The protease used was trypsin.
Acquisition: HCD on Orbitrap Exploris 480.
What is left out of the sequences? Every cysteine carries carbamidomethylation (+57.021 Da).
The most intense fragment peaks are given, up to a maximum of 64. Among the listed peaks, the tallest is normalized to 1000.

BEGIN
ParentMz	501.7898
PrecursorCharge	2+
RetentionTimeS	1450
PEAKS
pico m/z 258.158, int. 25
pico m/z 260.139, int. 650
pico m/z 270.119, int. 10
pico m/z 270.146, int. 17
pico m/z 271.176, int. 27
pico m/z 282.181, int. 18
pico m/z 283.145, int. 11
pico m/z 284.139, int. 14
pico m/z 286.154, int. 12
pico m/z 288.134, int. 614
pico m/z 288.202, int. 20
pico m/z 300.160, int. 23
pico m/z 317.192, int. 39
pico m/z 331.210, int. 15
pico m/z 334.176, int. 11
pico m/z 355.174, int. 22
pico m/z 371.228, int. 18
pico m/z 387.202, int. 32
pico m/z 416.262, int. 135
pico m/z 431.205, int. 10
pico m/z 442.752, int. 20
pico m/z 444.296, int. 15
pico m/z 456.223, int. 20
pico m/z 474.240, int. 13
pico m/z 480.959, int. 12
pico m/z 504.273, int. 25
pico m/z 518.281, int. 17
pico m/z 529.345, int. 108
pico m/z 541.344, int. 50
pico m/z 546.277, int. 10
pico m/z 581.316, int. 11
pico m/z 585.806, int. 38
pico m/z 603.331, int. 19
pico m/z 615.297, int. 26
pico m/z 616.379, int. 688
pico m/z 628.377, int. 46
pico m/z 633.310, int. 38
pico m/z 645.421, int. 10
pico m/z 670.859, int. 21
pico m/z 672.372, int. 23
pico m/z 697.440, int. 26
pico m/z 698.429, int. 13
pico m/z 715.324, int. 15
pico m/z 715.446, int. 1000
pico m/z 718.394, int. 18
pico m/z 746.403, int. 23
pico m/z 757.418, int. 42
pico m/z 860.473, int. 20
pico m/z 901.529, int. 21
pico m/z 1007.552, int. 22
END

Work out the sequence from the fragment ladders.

Neutral mass 1001.565 Da (precursor m/z 501.7898, 2+).

y series, read from the C-terminus, starting from water plus a proton (19.018):
y 317.192: +298.174 = a gap that this step does not resolve
y 416.262: +99.070 = V
y 529.345: +113.083 = L/I
y 616.379: +87.034 = S
y 715.446: +99.067 = V
y 901.529: +186.083 = W
Final y -> MH+: 101.04 = T

b ladder, starting at 1.007 for a proton, read from the N-terminus:
b2 288.134: +287.127 = maybe M + R, or T + W; order not shown
b3 387.202: +99.068 = V
b4 474.240: +87.038 = S
b 757.418: +283.178 = a gap that this step does not resolve
Step from the last b ion to MH+ less water: 227.14 = maybe A + R, or K + V, or L/I + N, or Q + V; order not shown

Between the cleavages of b 757.418 and y 317.192, by the precursor mass: 71.03 = A

Reading, N- to C-terminus: TWVSLVA{227.14} (unresolved stretches are given as masses). Any L could be I.

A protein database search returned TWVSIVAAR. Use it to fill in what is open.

227.14 Da is AR, whose residues add up to 227.138.
Peptide mass: 1001.566 Da (calculated).

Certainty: firm, 99%
Explained peaks: 317.192 y3+ | 416.262 y4+ | 529.345 y5+ | 616.379 y6+ | 715.446 y7+ | 901.529 y8+ | 288.134 b2+ | 387.202 b3+ | 474.240 b4+ | 757.418 b7+ | 697.440 y7-H2O+ | 442.752 y8-NH3++ | 456.223 b4-H2O+ | 260.139 a2+ | 258.158 internal-WV-CO | 286.154 internal-WV | 371.228 internal-SIVA